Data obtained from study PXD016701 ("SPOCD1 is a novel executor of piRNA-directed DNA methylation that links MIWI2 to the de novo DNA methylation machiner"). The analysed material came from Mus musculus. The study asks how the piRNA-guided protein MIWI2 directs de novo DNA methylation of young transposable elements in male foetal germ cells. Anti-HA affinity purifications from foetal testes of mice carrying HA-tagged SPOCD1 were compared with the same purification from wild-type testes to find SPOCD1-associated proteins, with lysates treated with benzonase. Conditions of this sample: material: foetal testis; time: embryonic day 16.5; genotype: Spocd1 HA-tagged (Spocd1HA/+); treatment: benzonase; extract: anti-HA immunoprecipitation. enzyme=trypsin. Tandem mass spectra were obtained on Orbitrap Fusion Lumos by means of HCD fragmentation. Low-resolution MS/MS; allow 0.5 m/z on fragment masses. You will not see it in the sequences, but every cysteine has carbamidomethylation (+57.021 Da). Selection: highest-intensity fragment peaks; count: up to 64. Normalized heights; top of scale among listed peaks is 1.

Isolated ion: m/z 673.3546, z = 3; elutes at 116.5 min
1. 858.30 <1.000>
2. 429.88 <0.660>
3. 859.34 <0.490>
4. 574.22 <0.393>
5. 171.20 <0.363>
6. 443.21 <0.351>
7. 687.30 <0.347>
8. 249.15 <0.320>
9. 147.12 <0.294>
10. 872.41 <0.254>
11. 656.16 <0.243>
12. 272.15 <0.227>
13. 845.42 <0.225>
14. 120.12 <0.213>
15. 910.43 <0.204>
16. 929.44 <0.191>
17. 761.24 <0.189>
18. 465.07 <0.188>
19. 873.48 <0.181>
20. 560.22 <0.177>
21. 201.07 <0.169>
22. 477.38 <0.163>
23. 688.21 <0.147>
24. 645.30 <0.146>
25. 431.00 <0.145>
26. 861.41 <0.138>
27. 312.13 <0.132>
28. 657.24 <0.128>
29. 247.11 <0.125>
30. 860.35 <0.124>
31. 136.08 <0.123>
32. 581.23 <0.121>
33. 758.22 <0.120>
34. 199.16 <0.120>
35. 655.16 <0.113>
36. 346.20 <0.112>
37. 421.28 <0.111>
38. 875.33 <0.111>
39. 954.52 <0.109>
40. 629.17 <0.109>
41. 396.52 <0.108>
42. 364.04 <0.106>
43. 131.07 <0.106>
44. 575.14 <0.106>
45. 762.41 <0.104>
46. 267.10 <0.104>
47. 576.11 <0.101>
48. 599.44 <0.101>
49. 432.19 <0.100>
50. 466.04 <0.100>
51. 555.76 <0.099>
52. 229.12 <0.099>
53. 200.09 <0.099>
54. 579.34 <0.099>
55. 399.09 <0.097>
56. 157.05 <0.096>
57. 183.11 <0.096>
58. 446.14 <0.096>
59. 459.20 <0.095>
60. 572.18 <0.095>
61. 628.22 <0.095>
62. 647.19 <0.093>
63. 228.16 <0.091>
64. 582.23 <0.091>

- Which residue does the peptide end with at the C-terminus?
  R, that is, arginine.

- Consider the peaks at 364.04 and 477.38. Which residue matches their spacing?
  Delta = 113.34; match: leucine or isoleucine (L/I) (residue mass 113.08).

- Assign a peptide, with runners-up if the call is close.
  1. LYSLLGIDLTAPSNNSSPR - 0.98

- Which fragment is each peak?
  imm(Y) (136.08), y(1)-H2O (157.05), a(2) (249.15), y(2) (272.15), b(3)-H2O (346.20), b(3) (364.04), y(8)++ (429.88), y(4) (446.14), b(4)-H2O (459.20), b(4) (477.38), y(5) (560.22), b(6) (647.19), y(7) (761.24), y(7) iso1 (762.41), y(8) (858.30), y(8) iso1 (859.34), b(8) (875.33), y(9) (929.44)

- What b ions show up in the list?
  b3, b4, b6 and b8.